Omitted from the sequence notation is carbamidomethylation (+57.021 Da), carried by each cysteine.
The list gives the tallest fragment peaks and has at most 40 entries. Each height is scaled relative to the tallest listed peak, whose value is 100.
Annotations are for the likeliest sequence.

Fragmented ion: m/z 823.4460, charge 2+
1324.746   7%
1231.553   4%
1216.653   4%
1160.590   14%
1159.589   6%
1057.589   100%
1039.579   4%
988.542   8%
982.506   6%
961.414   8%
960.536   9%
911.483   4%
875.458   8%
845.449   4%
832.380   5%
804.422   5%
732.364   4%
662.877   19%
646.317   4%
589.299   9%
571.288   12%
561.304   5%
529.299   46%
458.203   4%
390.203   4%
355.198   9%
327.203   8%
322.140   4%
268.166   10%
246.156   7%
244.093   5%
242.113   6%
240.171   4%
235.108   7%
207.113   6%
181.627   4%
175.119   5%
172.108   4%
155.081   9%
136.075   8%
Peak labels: 960.536 y9 | 1057.589 y10 | 529.299 y10^2+ | 1324.746 y13 | 662.877 y13^2+ | 235.108 b2 | 322.140 b3 | 589.299 b6 | 1039.579 y10-H2O | 458.203 b5-H2O | 571.288 b6-H2O | 207.113 a2 | 561.304 a6 | 155.081 internal PG | 242.113 internal SPG | 268.166 internal PGL | 355.198 internal SPGL
Call: SFSPGLPPQSSSLTLK
Confidence: 0.90
Other possibilities: none
Molecular formula: C74H120N18O24; Monoisotopic mass: 1644.8723 Da; Intensity explained: 67%; Backbone bonds with an ion: 4 of 15; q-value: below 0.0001; Protein: Fat storage-inducing transmembrane protein 2 (Fitm2, G3I0T0); Organism: Cricetulus griseus; Order taken from the database: S1-F2, P4-L6, P8-K16

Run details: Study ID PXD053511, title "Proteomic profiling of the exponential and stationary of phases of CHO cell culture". Sample origin: Cricetulus griseus. Sample details: strain: CHO-K1GS (non-antibody producing); material: cell pellet; medium: CD FortiCHO with 4 mM L-glutamine; treatment: cycloheximide before harvest; dose: 100 µg/ml for 5 min; time: 96 h (exponential phase). Proteins were cut into peptides with trypsin. Instrument used: Orbitrap Eclipse. Fragmentation used: HCD.